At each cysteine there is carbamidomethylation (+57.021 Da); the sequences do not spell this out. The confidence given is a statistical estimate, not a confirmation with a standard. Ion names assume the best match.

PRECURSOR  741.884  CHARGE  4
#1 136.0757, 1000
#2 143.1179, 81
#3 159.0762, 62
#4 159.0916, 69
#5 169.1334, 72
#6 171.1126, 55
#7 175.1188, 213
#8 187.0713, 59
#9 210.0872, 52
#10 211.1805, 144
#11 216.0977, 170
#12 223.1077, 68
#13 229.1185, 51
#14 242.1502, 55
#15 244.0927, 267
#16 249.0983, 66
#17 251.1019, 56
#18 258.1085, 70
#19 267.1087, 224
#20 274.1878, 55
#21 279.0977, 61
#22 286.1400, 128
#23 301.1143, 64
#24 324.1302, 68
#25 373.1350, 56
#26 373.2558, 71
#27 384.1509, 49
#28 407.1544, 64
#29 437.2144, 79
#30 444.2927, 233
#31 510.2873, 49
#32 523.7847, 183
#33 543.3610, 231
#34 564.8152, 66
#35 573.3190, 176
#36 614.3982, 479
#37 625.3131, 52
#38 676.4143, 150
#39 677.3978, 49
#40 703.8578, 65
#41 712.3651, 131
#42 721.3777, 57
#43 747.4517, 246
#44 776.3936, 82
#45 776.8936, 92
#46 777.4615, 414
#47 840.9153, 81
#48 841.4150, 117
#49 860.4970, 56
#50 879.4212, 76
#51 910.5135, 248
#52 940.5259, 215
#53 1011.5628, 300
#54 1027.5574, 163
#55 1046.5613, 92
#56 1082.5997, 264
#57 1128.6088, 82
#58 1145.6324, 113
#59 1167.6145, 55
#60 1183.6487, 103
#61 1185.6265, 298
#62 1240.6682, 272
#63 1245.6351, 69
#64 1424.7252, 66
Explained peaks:
| m/z | ion |
|---|---|
| 175.12 | y1 |
| 274.19 | y2 |
| 373.26 | y3 |
| 444.29 | y4 |
| 543.36 | y5 |
| 614.40 | y6 |
| 777.46 | y7 |
| 940.53 | y8 |
| 1027.56 | y9 |
| 1128.61 | y10 |
| 1185.63 | y11 |
| 267.11 | b2 |
| 324.13 | b3 |
| 437.21 | b4 |
| 860.50 | b8 |
| 1046.56 | b10 |
| 523.78 | b10++ |
| 1145.63 | b11 |
| 573.32 | b11++ |
| 712.37 | b13++ |
| 776.39 | b14++ |
| 840.92 | b15++ |
| 1167.61 | y11-H2O |
| 249.10 | b2-H2O |
| 703.86 | b13-NH3++ |
| 143.12 | int. GL-CO |
| 159.08 | int. GT |
| 171.11 | int. GL |
| 187.07 | int. GE |
| 216.10 | int. DQ-CO |
| 223.11 | int. SY-CO |
| 229.12 | int. EV |
| 242.15 | int. AVA |
| 244.09 | int. DQ |
| 251.10 | int. SY |
| 258.11 | int. QE |
| 279.10 | int. YD |
| 286.14 | int. VGE |
| 373.14 | int. DQE |
| 407.15 | int. YDQ |
| 136.08 | Y immonium |
| 776.89 | b14++ iso1 |
| 841.42 | b15++ iso1 |
Candidates, best first:
1. EHGLKPVVGEVYDQEVGTSYYAVAVVR: 99%
Mods: none
Formula: C134H206N34O42
Monoisotopic mass: 2963.5029 Da
Protein: Melanotransferrin (MELTF, P08582)
Protein positions: 88-114
Species: Homo sapiens
Measured neutral mass: 2963.507 Da
Residues whose order the peaks leave open: E1-H2, K5-V8, G9-E10, Y12-D13

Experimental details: The sample was prepared from Homo sapiens. Experimental condition: clinical group: histologically normal; time: fetal; material: gut; extract: SDS-PAGE gel protein fractionation; method: gel fractionation, LTQ Orbitrap Velos; fraction: 09. Cleavage enzyme: trypsin. The method of fragmentation was HCD.